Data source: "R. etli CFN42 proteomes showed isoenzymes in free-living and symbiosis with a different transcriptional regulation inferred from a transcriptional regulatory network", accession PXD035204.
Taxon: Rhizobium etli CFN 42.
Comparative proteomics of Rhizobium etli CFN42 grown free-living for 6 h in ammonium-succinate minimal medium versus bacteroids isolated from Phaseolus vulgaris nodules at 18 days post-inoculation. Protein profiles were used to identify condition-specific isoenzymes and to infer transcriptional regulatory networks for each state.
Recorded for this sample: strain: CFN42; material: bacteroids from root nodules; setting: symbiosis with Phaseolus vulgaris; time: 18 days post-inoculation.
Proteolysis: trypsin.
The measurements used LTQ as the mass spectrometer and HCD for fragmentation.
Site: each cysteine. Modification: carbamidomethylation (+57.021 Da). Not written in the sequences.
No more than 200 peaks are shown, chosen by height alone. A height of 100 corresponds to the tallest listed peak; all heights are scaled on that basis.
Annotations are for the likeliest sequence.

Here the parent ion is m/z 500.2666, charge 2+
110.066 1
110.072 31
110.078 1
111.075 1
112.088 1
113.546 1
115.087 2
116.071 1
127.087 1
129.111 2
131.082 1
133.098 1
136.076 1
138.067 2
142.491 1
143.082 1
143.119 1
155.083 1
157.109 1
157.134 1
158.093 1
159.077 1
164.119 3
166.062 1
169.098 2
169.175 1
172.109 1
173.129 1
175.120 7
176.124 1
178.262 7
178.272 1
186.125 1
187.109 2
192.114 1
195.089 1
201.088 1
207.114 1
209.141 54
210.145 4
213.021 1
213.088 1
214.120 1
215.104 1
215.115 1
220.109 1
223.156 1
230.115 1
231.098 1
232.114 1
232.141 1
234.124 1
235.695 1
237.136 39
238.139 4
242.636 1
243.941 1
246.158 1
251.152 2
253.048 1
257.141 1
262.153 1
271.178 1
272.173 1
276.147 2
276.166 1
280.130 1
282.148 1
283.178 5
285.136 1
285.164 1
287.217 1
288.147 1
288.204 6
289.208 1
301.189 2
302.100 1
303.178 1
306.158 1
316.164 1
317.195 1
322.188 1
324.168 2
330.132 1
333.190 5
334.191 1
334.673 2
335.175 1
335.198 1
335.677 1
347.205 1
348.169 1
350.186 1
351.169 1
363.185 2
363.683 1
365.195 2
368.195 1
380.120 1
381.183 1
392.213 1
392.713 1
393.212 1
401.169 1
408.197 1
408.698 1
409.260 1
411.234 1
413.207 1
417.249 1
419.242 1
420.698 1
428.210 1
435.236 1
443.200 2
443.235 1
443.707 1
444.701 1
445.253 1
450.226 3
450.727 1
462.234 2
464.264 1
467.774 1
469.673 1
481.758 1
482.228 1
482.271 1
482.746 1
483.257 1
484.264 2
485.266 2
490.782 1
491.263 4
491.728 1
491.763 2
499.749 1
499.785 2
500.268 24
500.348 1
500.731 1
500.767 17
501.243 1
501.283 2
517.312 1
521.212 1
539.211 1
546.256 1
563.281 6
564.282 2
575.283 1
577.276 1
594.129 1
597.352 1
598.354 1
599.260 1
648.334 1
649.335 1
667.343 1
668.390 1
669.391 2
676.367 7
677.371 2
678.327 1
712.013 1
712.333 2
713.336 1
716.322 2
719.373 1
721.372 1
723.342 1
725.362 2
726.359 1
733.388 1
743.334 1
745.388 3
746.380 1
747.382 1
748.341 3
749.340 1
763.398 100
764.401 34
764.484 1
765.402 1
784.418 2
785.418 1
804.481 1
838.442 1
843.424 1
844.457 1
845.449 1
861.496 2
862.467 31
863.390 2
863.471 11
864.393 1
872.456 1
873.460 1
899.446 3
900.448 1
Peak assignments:
175.120 → y1 +R
232.141 → y2 +G
333.190 → y3 +T
462.234 → y4 +E
563.281 → y5 +T
282.148 → y5(2+)
676.367 → y6 +L
763.398 → y7 +S
862.467 → y8 +V
237.136 → b2 +HV
324.168 → b3 +S
667.343 → b6 +LTE
413.207 → b8(2+) +TG
157.109 → y1-18
158.093 → y1-17
215.115 → y2-17
316.164 → y3-17
546.256 → y5-17
745.388 → y7-18
844.457 → y8-18
306.158 → b3-18
419.242 → b4-18
209.141 → a2
491.263 → prec-18(2+)
500.268 → prec(2+)
131.082 → int TG-28
159.077 → int TG
169.098 → int VS-18
187.109 → int VS
213.088 → int TE-18
231.098 → int TE
110.072 → immonium H
112.088 → immonium R-17
111.075 → immonium H isotope
176.124 → y1 isotope
210.145 → a2 isotope
238.139 → b2 isotope
334.191 → y3 isotope
491.763 → prec-18(2+) isotope
500.767 → prec(2+) isotope
564.282 → y5 isotope
677.371 → y6 isotope
764.401 → y7 isotope
765.402 → y7 2nd isotope
863.471 → y8 isotope
Interpretation: HVSLTETGR (99%)
Mods: none; Elemental formula: C41H70N14O15; Calculated monoisotopic mass: 998.5145 Da; Mass error: +4.1 ppm; Backbone bonds with an ion: 8 of 8; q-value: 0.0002; Protein: HTH-type transcriptional regulator TtuA (RHE_PE00064, Q2K058); Measured neutral mass: 998.519 Da